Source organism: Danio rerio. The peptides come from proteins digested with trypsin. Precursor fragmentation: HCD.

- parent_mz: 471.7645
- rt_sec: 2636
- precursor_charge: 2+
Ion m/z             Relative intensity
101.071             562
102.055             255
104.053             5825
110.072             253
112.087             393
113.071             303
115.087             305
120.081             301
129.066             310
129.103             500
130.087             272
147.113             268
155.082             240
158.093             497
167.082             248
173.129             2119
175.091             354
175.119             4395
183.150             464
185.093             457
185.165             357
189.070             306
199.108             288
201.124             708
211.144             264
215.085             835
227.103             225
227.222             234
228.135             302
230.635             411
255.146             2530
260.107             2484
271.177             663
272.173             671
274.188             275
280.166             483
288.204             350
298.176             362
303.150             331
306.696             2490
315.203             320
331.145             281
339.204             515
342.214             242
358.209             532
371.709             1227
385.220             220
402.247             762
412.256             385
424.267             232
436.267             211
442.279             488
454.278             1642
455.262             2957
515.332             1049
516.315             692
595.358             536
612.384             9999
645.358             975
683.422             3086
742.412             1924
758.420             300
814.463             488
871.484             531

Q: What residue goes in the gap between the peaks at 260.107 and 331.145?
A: The two peaks differ by 71.038; this matches alanine (A), residue mass 71.037.

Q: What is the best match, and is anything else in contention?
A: AGMAPLQVR
Match probability: 0.99
Alternatives: -

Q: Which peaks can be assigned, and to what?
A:
ion	m/z
a2	101.071
M immonium	104.053
R-NH3 immonium	112.087
b2	129.066
y1-NH3	158.093
y1	175.119
internal PL-CO	183.150
internal GM	189.070
internal PL	211.144
internal QV	228.135
b3	260.107
y2	274.188
a4	303.150
y5^2	306.696
b4	331.145
internal PLQ	339.204
y6^2	342.214
y3-NH3	385.220
y3	402.247
y4	515.332
y5-NH3	595.358
y5	612.384
y6	683.422
y7	814.463
y8	871.484